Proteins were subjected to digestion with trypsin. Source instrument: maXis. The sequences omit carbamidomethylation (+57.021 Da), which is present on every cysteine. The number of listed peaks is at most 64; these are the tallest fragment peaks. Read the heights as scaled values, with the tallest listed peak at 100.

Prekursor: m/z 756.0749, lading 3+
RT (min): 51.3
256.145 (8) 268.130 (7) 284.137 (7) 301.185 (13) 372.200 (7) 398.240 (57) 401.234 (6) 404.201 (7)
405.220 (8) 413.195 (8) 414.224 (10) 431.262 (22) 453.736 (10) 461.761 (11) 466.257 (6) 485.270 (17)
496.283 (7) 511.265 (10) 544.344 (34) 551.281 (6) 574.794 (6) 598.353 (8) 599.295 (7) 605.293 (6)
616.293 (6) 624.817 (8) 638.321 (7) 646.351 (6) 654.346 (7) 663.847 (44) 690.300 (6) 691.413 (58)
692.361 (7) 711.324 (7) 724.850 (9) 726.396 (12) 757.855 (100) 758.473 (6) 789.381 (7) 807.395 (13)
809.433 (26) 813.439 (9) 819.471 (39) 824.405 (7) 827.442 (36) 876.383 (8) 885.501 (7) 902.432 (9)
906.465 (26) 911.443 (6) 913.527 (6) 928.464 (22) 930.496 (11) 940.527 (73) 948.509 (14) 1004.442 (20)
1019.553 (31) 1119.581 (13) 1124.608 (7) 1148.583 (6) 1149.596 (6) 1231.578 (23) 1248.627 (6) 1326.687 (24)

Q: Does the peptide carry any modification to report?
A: Modifications to report: none.

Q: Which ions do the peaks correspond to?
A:
mz,ion
301.185,y3
398.240,y4
405.220,b7-H2O²⁺
414.224,b7²⁺
461.761,b8-H2O²⁺
485.270,y5
598.353,y6
663.847,y13²⁺
726.396,b6
809.433,b7-H2O
813.439,y8
827.442,b7
911.443,y9-NH3
928.464,y9
940.527,b8
1124.608,b10
1326.687,y13

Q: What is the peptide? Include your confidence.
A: {"RPVIEMTIPSTLDNTISPPGK": "99%"}

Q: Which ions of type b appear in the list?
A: b6, b7, b8 and b10.